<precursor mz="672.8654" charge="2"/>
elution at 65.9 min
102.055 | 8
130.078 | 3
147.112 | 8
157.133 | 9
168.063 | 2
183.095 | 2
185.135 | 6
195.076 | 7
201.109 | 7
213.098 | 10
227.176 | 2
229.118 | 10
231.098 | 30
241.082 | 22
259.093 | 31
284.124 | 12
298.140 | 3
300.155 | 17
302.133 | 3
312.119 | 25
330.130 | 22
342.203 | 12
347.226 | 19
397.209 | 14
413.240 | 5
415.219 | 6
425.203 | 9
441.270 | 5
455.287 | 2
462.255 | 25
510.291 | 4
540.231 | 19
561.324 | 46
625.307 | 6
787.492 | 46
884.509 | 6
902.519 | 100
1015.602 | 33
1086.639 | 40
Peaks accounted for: 147.112 y1 +K, 347.226 y3 +SI, 462.255 y4 +D, 561.324 y5 +V, 787.492 y7 +LI, 902.519 y8 +D, 1015.602 y9 +L, 1086.639 y10 +A, 259.093 b2 +EE, 330.130 b3 +A, 884.509 y8-H2O, 241.082 b2-H2O, 312.119 b3-H2O, 425.203 b4-H2O, 540.231 b5-H2O, 102.055 a1, 231.098 a2, 302.133 a3, 227.176 internal LI, 229.118 internal LD, 300.155 internal ALD, 342.203 internal LDL, 413.240 internal ALDL, 415.219 internal IVDS, 441.270 internal DLIV, 455.287 internal LDLI
Best match: EEALDLIVDSIK (very strong)
Mods: none
Monoisotopic mass: 1343.7184 Da
Precursor error: -1.6 ppm
Cleavages seen: 8 of 11
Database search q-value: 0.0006
Residues the ladder does not order: S10-I11

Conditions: Proteolysis: trypsin.